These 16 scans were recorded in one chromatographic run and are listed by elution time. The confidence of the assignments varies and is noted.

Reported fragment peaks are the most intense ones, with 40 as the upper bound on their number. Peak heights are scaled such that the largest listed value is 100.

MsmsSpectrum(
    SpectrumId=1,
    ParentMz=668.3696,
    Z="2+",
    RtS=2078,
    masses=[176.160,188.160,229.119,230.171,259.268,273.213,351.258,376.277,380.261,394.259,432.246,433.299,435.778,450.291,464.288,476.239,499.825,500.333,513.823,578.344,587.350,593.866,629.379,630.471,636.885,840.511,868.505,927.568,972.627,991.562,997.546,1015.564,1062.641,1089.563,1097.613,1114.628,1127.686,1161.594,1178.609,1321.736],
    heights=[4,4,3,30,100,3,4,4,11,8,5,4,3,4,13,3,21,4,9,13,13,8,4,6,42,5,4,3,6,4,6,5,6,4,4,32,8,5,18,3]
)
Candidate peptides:
- [+229.1629]-W[+15.9949]VNEEGK[+229.1629] (0.40)
- something unlisted (0.60)
Fragment assignments:
intact tag	230.17
b1	432.25
y1	376.28
y2	433.30

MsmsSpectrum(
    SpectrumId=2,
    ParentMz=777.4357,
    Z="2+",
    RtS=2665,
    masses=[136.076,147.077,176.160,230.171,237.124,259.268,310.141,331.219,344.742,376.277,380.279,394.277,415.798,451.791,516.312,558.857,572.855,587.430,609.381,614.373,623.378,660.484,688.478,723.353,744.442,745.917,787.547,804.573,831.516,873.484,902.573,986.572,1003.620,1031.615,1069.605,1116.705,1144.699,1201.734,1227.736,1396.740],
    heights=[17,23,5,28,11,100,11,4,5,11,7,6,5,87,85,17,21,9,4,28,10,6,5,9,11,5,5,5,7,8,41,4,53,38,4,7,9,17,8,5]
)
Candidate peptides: unassigned

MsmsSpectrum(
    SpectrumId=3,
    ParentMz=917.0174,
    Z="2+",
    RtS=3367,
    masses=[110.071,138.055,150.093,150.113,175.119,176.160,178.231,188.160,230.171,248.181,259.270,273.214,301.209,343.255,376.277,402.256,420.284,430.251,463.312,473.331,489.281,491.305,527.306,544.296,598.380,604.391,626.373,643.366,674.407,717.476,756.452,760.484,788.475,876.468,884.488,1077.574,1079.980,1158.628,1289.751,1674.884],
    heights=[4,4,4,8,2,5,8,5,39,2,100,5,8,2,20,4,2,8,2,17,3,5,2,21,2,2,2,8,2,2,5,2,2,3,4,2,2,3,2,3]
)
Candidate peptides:
- [+229.1629]-AQDVISLSDSNPK[+229.1629] via the M+1 peak (0.99)
Fragment assignments:
intact tag	230.17
b3	544.30
y1	376.28
y2	473.33
b4	643.37
b1	301.21
b5	756.45
a1	273.21
b9	1158.63
y6	876.47
y4	674.41

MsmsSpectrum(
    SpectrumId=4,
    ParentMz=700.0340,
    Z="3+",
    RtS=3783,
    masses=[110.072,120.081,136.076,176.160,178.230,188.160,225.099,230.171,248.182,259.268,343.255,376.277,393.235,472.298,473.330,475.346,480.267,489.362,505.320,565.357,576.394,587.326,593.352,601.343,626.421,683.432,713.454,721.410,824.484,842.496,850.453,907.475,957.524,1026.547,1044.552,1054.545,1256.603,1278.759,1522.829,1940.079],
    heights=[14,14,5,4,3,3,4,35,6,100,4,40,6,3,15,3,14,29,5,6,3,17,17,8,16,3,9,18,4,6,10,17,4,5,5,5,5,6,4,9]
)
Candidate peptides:
- [+229.1629]-YSIQEGFSN[+0.9840]ESHLK[+229.1629] (0.99)
Fragment assignments:
y1	376.28
intact tag	230.17
y2	489.36
b4	721.41
b6	907.48
b3	593.35
y3	626.42
b2	480.27
imm H	110.07
imm F	120.08
b5	850.45
y4	713.45
a3	565.36
y5	842.50
b1	393.24
y7-H2O	1026.55
imm Y	136.08
y7	1044.55
b7	1054.55
b9	1256.60
y6	957.52
int(SH)	225.10
y5-H2O	824.48

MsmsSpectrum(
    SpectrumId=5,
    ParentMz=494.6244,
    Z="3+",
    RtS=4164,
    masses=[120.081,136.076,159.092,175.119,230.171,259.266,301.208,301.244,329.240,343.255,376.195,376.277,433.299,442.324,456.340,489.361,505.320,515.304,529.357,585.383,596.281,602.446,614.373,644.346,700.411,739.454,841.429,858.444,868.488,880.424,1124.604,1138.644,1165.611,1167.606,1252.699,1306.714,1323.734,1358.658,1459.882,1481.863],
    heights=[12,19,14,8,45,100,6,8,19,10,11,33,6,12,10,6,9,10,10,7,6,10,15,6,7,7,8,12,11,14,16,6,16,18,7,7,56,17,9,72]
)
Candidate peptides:
- [+229.1629]-ALAEEDLLK[+229.1629] with a sodium ion in place of a proton (+21.982 Da) (unlocalised) (0.90)
Fragment assignments:
precursor	1481.86
intact tag	230.17
y1	376.28
b4	614.37
b6	880.42
y3	602.45
y4	739.45
b1	301.21
y2	489.36

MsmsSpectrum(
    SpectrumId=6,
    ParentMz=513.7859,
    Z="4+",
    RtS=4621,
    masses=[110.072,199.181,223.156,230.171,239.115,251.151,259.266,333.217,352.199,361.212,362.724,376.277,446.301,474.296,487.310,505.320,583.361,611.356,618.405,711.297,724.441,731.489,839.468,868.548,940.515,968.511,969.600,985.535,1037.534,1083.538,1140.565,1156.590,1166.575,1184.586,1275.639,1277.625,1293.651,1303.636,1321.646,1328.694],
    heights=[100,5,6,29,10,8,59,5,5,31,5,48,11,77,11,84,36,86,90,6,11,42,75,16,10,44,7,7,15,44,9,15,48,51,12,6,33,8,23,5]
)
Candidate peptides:
- [+229.1629]-MLHLDEN[+0.9840]THLIEK[+229.1629] (0.50)
- [+229.1629]-MIHLDEN[+0.9840]THLIEK[+229.1629] (0.50)
Fragment assignments (top candidate):
imm H	110.07
y3	618.41
b3	611.36
y2	505.32
b2	474.30
b5	839.47
b8	1184.59
b8-H2O	1166.58
y1	376.28
b6	968.51
b7	1083.54
y4	731.49
a3	583.36
a9	1293.65
b1	361.21
intact tag	230.17
b9	1321.65
y5	868.55
a8	1156.59
a2	446.30
b4	724.44
y2-H2O	487.31
a6	940.52
int(TH)	239.12
b9-H2O	1303.64
int(LH)	251.15
y6	969.60
int(LH-CO)	223.16
a1	333.22
b4++	362.72
y9	1328.69
int(THL)	352.20

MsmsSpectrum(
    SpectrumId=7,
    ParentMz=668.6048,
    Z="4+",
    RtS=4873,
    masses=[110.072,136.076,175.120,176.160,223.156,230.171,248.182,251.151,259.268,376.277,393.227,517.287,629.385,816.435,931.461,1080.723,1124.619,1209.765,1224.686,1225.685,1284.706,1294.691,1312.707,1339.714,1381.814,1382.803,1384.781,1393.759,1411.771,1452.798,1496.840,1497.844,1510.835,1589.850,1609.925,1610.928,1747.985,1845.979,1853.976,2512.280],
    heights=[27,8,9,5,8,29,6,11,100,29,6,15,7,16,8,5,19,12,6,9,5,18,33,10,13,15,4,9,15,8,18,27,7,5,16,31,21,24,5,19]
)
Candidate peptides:
- [+229.1629]-K[+229.1629]YVC[+57.0215]DTSVVLN[+0.9840]DALDEGRR via the M+2 peak (0.85)
- [+229.1629]-K[+229.1629]YVC[+57.0215]DTSVVLNDALDEGRR via the M+3 peak (0.05)
Fragment assignments (top candidate):
b7	1312.71
intact tag	230.17
b5	1124.62
b7-H2O	1294.69
y7	816.44
b8	1411.77
y4	517.29
y12-H2O	1339.71
y1	175.12
b8-H2O	1393.76
y8	931.46
imm Y	136.08
b9	1510.84
a7	1284.71
b12	1853.98

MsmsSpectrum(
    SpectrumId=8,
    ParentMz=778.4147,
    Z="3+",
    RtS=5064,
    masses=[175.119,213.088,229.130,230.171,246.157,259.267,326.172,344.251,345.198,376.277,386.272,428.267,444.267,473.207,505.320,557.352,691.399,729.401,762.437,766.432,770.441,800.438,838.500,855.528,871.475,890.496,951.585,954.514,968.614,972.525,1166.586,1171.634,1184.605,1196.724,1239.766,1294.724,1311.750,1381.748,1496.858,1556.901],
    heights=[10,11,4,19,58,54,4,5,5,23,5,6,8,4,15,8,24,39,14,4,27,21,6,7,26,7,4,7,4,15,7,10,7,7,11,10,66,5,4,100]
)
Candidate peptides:
- [+229.1629]-DVLGDAATPEIMQAWEK[+229.1629] via the M+1 peak (0.99)
Fragment assignments:
b5	729.40
b7	871.48
y3	691.40
y1	376.28
b6	800.44
intact tag	230.17
b8	972.53
y2	505.32
y4	762.44
b2	444.27
b3	557.35
y5	890.50
b8-H2O	954.51
b1	345.20

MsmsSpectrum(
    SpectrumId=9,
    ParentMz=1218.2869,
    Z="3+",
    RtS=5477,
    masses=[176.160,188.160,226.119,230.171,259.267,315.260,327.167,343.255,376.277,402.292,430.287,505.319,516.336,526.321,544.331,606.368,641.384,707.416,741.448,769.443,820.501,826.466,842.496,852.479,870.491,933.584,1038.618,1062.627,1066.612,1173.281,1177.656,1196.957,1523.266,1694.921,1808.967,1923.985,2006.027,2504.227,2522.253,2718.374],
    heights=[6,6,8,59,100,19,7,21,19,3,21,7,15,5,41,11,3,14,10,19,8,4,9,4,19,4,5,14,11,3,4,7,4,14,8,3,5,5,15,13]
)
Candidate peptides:
- [+229.1629]-ISNPQTPVPTTSEM[+15.9949]NDRDFVN[+0.9840]ELLTTEK[+229.1629] via the M+1 peak (0.85)
- something unlisted (0.15)
Fragment assignments:
intact tag	230.17
b3	544.33
b2	430.29
b1	343.26
a1	315.26
b5	769.44
b6	870.49
y1	376.28
a3	516.34
y20-CH4SO	2522.25
y7	1062.63
y12	1694.92
y4	707.42
y22-CH4SO	2718.37
y3	606.37
b8	1066.61
a5	741.45
a6	842.50
y5	820.50
int(PQ)	226.12
int(PQT)	327.17
y2	505.32
b3-H2O	526.32
a8	1038.62
y8	1177.66
y6	933.58
b6-H2O	852.48
y14	1923.99
b4	641.38
a2	402.29

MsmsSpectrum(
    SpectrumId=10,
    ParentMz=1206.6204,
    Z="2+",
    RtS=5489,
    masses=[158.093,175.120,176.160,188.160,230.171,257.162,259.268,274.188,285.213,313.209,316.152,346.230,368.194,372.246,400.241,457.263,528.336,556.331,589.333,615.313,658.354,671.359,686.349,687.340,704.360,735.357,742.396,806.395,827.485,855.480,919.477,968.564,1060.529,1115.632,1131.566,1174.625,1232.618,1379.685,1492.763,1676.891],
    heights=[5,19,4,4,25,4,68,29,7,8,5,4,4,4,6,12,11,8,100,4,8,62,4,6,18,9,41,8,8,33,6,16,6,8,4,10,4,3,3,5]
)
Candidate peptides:
- [+229.1629]-M[+15.9949]SGVDAIIFTAGIGEN[+0.9840]SVEVR via the M+1 peak (0.80)
- something unlisted (0.20)
Fragment assignments:
y5	589.33
b5-CH4SO	671.36
b6-CH4SO	742.40
b7-CH4SO	855.48
y2	274.19
intact tag	230.17
y1	175.12
y6	704.36
b8-CH4SO	968.56
b3-CH4SO	457.26
b5	735.36
b6	806.40
b4-CH4SO	556.33
b9-CH4SO	1115.63
b2-CH4SO	400.24
y10	1060.53
b7	919.48
int(SVE)	316.15
y16	1676.89
y1-NH3	158.09
y6-H2O	686.35
y2-NH3	257.16
y11	1131.57
y12	1232.62
y14	1492.76
y13	1379.69

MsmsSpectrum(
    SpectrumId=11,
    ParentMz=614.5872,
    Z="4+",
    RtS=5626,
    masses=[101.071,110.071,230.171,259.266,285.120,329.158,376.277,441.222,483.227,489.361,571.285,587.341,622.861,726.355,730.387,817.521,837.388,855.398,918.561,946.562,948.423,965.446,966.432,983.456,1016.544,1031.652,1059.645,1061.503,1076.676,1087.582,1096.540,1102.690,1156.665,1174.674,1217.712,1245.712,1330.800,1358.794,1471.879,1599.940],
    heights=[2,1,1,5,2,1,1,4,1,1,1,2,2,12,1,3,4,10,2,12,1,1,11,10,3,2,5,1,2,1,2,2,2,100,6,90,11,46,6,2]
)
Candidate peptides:
- [+229.1629]-TK[+229.1629]EEIDALIQELGDRHE via the M+1 peak (0.99)
Fragment assignments:
b6	1174.67
b7	1245.71
b8	1358.79
b4	946.56
y6	726.36
a8	1330.80
y8-NH3	966.43
y7	855.40
y8	983.46
b9	1471.88
a7	1217.71
b5	1059.65
y3	441.22
y7-H2O	837.39
b3	817.52
y2	285.12
y9	1096.54
b10	1599.94
a5	1031.65
imm Q	101.07
b6-H2O	1156.67
intact tag	230.17
y8-H2O	965.45
int(GDR)	329.16
imm H	110.07
y8-H2O++	483.23

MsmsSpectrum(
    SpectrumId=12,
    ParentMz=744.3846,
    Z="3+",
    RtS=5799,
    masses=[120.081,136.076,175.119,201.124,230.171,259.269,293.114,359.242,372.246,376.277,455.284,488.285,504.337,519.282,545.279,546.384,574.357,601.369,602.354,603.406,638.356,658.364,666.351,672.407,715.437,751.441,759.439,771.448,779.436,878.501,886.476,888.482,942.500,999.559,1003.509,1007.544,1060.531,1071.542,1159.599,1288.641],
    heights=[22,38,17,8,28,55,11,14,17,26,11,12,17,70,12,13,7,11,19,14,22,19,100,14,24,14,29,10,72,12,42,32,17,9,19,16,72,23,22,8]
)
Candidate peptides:
- [+229.1629]-AAM[+15.9949]FLYEVGDESAIEALR via the M+1 peak (0.99)
Fragment assignments:
b4	666.35
y10	1060.53
b5	779.44
b3	519.28
imm Y	136.08
y8	888.48
y7	759.44
intact tag	230.17
b5-CH4SO	715.44
b7	1071.54
y11	1159.60
a4	638.36
imm F	120.08
b4-CH4SO	602.35
y9	1003.51
b6	942.50
y1	175.12
b2	372.25
b7-CH4SO	1007.54
y6	672.41
a5	751.44
y3	359.24
b6-CH4SO	878.50
y4	488.29
int(YE)	293.11
y5	601.37
b3-CH4SO	455.28
y12	1288.64

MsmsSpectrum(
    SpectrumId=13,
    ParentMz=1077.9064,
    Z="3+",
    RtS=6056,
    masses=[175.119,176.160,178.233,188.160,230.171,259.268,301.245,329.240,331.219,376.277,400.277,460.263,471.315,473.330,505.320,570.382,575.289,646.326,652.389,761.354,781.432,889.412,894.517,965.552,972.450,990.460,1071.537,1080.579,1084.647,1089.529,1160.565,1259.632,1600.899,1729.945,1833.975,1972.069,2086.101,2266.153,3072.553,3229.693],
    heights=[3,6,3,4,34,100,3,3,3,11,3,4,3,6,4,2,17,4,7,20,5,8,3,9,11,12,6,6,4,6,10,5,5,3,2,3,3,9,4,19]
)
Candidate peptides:
- [+229.1629]-TEDADQTVAVLEEYK[+229.1629]DALEFEK[+229.1629] via the M+1 peak (0.99)
Fragment assignments:
intact tag	230.17
b5	761.35
b3	575.29
b7	990.46
y1	376.28
b7-H2O	972.45
b9	1160.57
b16	2266.15
y6	965.55
b6	889.41
y3	652.39
b8	1089.53
y7	1080.58
y4	781.43
b10	1259.63
y9	1600.90
b4	646.33
y2	505.32
b2	460.26
b1	331.22
y5	894.52
y10	1729.95
y12	1972.07

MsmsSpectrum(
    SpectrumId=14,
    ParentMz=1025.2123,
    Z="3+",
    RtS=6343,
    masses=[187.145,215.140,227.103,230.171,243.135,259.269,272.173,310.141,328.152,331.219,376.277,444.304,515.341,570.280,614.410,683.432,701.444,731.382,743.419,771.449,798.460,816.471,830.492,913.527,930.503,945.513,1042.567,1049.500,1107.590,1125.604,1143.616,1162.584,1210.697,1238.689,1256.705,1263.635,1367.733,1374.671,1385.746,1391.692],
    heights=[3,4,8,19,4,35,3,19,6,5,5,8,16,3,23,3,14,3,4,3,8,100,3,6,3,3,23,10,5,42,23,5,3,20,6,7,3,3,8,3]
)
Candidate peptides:
- [+229.1629]-TIAVSDPETIELAIQTLK[+229.1629]EENDN[+0.9840]A (0.55)
- [+229.1629]-TIAVSDPETIELAIQTLK[+229.1629]EEN[+0.9840]DNA (0.40)
Fragment assignments (top candidate):
b6	816.47
b9-H2O	1125.60
b8	1042.57
b4	614.41
b9	1143.62
b10-H2O	1238.69
int(PET-H2O)	310.14
intact tag	230.17
b3	515.34
b5	701.44
y7	1049.50
b6-H2O	798.46
b2	444.30
int(PE)	227.10
b11	1385.75
y9	1263.64
b7	913.53
int(PET)	328.15
b10	1256.71
y8	1162.58
b1	331.22
int(IE)	243.14
int(TI)	215.14
int(TI-CO)	187.15
int(PETIE)	570.28
y10	1391.69
b5-H2O	683.43
b11-H2O	1367.73
y10-NH3	1374.67

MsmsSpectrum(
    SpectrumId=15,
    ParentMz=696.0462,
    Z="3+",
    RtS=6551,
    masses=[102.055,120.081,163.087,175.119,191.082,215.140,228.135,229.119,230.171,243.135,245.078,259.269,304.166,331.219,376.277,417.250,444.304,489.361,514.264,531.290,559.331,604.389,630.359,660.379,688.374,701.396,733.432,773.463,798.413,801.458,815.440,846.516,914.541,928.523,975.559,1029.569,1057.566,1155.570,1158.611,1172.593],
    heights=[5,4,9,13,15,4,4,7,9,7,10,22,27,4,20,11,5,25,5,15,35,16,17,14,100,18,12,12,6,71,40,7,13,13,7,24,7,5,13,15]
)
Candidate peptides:
- [+229.1629]-TLDEIIN[+0.9840]ELNAVNLER (0.99)
Fragment assignments:
b4	688.37
b5	801.46
y7	815.44
b3	559.33
y2	304.17
b7	1029.57
y6	701.40
y5	630.36
y10	1172.59
y4	531.29
a4	660.38
y8	928.52
y1	175.12
b8	1158.61
b6	914.54
a5	773.46
y3	417.25
int(DE)	245.08
intact tag	230.17
int(LD)	229.12
y9	1057.57
int(EI)	243.14
y7-NH3	798.41
imm E	102.06
y4-NH3	514.26
b2	444.30
y10-NH3	1155.57
int(LN)	228.14
b1	331.22
int(EI-CO)	215.14

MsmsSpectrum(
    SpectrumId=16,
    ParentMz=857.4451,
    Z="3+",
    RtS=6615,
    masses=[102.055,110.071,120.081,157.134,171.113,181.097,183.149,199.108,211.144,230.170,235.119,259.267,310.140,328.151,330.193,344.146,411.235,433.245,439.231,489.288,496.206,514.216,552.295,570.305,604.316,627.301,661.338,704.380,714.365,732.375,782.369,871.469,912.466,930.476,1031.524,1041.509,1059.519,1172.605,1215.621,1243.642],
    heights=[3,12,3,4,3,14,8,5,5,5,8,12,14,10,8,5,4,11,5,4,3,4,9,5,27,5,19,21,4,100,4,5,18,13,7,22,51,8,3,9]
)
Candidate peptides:
- [+229.1629]-TTGN[+0.9840]GAPTELAIDDITSLHPLGF (0.90)
Fragment assignments:
b6	732.38
b9	1059.52
b4	604.32
a6	704.38
b5	661.34
b8-H2O	912.47
int(PTE-H2O)	310.14
int(PT-H2O)	181.10
b8	930.48
imm H	110.07
y4	433.25
int(PTE)	328.15
b11	1243.64
b10	1172.61
int(PL-CO)	183.15
int(HP)	235.12
a9	1031.52
int(IDD)	344.15
int(TSLH)	439.23
y5	570.31
y8	871.47
intact tag	230.17
int(PL)	211.14
int(PT)	199.11
b6-H2O	714.37
b3	489.29
imm F	120.08
int(LG)	171.11
imm E	102.06

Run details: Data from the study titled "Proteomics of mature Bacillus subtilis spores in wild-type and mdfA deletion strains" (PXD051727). Organism of origin: Bacillus subtilis PY79. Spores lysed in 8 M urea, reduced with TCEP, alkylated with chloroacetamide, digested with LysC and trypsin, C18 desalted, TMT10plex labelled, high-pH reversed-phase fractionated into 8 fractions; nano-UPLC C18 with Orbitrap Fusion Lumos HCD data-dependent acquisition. Sample details: strain: PY79; material: mature spores; extract: high pH reversed-phase peptide fraction; fraction: 3. Proteolysis was carried out with trypsin.